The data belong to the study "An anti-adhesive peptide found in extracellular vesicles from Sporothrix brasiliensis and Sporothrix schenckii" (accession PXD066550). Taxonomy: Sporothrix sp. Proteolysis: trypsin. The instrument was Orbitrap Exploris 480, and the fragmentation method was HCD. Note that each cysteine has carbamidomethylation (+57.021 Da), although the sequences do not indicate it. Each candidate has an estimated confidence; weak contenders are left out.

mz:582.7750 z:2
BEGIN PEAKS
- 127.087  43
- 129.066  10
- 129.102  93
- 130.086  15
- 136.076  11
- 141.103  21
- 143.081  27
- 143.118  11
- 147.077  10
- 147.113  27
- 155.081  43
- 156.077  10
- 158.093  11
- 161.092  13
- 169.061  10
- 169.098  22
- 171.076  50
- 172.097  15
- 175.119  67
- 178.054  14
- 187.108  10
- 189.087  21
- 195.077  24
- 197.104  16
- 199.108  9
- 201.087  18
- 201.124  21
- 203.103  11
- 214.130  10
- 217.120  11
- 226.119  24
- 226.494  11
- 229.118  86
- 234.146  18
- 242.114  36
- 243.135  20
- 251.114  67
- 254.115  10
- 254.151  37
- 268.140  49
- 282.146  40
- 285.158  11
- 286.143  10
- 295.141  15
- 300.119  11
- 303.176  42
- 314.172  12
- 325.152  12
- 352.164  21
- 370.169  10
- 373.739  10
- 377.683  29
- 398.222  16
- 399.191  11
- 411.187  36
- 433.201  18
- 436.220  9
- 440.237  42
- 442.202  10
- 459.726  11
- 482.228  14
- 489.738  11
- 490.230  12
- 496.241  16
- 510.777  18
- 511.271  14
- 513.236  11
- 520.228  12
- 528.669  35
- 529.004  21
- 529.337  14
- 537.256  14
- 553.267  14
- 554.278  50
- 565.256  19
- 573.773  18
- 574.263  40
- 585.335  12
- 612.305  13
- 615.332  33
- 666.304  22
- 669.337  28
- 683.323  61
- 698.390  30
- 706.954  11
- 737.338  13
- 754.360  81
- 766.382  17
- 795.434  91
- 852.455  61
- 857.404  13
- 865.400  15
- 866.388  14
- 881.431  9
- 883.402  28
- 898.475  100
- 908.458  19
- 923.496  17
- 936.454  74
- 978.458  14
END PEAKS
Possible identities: {"(-17.03)-QGLEAENHQR": "99%"}
Modifications: cyclisation to pyroglutamate on the N-terminus
Calculated mass: 1163.5319 Da
Precursor mass error: +3.0 ppm
Source protein: Sterol 24-C-methyltransferase (ERG6, A0ABP0DEZ3)
Position in protein: 6-15
Stretches of unproven order: Q1-G2
Peak annotations: y1 (175.119) | y2 (303.176) | y3 (440.237) | y4 (554.278) | y5 (683.323) | y6 (754.360) | y6 2+ (377.683) | y7 (883.402) | y7 2+ (442.202) | b2 (169.061) | b3 (282.146) | b4 (411.187) | b5 (482.228) | y1-NH3 (158.093) | y4-NH3 (537.256) | y6-NH3 (737.338) | y7-H2O (865.400) | y7-H2O 2+ (433.201) | y8-H2O 2+ (489.738) | y8-NH3 2+ (490.230) | a3 (254.151) | precursor-H2O 2+ (573.773) | precursor-NH3 2+ (574.263) | int LEA (314.172)